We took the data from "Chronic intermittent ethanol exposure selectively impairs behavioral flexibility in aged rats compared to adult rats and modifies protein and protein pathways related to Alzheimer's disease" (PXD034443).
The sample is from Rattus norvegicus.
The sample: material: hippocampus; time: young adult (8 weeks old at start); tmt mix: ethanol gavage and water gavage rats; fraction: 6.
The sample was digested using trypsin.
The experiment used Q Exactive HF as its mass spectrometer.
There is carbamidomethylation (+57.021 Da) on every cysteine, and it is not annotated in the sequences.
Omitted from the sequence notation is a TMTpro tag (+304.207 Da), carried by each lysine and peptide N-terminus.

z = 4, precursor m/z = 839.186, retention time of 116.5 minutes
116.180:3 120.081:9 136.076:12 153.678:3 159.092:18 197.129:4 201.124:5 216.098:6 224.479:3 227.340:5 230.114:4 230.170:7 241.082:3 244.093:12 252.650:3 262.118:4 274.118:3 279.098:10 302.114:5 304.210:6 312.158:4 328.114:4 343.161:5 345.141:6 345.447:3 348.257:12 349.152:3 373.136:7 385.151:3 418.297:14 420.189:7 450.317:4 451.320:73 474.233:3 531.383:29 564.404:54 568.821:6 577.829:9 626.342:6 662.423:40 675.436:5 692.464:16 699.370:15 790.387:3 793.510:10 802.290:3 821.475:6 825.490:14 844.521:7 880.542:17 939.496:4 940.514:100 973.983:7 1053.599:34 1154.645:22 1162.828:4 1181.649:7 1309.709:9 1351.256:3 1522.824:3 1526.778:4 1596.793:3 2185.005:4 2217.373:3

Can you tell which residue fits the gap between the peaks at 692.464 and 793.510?
They sit 101.046 apart, and that matches threonine (T) (residue mass 101.048).

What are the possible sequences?
ILMYDITNEESFNAVQDWSTQIK
Estimated probability: 0.99

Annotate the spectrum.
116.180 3 unknown
120.081 9 imm(F)
136.076 12 imm(Y)
153.678 3 unknown
159.092 18 imm(W)
197.129 4 unknown
201.124 5 unknown
216.098 6 internal-TN
224.479 3 unknown
227.340 5 unknown
230.114 4 internal-TQ
230.170 7 unknown
241.082 3 unknown
244.093 12 internal-NE
252.650 3 unknown
262.118 4 internal-FN
274.118 3 internal-WS
279.098 10 internal-YD
302.114 5 internal-DW
304.210 6 unknown
312.158 4 unknown
328.114 4 unknown
343.161 5 internal-VQD
345.141 6 internal-TNE
345.447 3 unknown
348.257 12 unknown
349.152 3 internal-SFN
373.136 7 internal-NEE
385.151 3 unknown
418.297 14 b1
420.189 7 internal-SFNA
450.317 4 unknown
451.320 73 y1
474.233 3 unknown
531.383 29 b2
564.404 54 y2
568.821 6 unknown
577.829 9 unknown
626.342 6 unknown
662.423 40 b3
675.436 5 y3-NH3
692.464 16 y3
699.370 15 unknown
790.387 3 unknown
793.510 10 y4
802.290 3 unknown
821.475 6 unknown
825.490 14 b4
844.521 7 unknown
880.542 17 y5
939.496 4 unknown
940.514 100 b5
973.983 7 unknown
1053.599 34 b6
1154.645 22 b7
1162.828 4 unknown
1181.649 7 y7
1309.709 9 y8
1351.256 3 unknown
1522.824 3 unknown
1526.778 4 b10
1596.793 3 b11-NH3
2185.005 4 unknown
2217.373 3 unknown

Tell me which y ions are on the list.
y1, y2, y3, y4, y5, y7 and y8.

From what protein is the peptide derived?
Ras-related protein Rab-3A (Rab3a, P63012), residues 99 to 121; the same sequence is also encoded elsewhere (other genes: 1).

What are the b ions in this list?
b1, b2, b3, b4, b5, b6, b7 and b10.

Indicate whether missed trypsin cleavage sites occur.
No missed cleavages.